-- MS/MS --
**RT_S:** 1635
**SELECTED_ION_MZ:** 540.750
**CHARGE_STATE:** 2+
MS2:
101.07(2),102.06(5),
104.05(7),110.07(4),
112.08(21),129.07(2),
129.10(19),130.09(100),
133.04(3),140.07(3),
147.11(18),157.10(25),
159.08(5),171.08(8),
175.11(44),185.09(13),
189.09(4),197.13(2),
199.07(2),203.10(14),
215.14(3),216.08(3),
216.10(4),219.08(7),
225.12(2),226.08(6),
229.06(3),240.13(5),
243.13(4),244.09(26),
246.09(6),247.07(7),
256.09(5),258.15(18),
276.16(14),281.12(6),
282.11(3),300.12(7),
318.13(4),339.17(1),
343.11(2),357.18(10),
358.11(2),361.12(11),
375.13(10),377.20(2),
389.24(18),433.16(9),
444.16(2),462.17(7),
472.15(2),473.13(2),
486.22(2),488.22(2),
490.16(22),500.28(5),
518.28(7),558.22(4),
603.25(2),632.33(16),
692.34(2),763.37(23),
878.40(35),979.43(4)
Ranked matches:
#1 TTDMNELEK 0.99
Mods: none | Molecular formula: C43H73N11O19S | Calculated mass: 1079.4805 Da | Bond coverage: 7 of 8 | Source protein: Thioredoxin-like fold domain-containing protein (HMPREF9195_00896, A0AA87TFA6) | Position in protein: 66-74 | Stretches of unproven order: none
Fragment matches: y1+ 147.11, y2+ 276.16, y3+ 389.24, y4+ 518.28, y5+ 632.33, y6+ 763.37, y7+ 878.40, b2+ 203.10, b3+ 318.13, y1-H2O+ 129.10, y1-NH3+ 130.09, y2-H2O+ 258.15, y4-H2O+ 500.28, b2-H2O+ 185.09, b3-H2O+ 300.12, a2+ 175.11, int(EL-CO) 215.14, int(NE-CO) 216.10, int(DM-CO) 219.08, int(EL-H2O) 225.12, int(NE-H2O) 226.08, int(EL) 243.13, int(NE) 244.09, int(MN) 246.09, int(DM) 247.07, int(NEL-H2O) 339.17, int(NEL) 357.18, int(DMN) 361.12, int(MNE) 375.13, int(TDMN) 462.17, int(NELE) 486.22, int(MNEL) 488.22, int(DMNE) 490.16, Imm-E 102.06, Imm-M 104.05

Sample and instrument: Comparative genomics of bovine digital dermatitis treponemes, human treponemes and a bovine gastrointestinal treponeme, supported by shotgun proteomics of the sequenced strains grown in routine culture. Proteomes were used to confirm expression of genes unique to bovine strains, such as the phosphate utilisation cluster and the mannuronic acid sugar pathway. Digestion enzyme: trypsin. The experiment used Q Exactive as its mass spectrometer.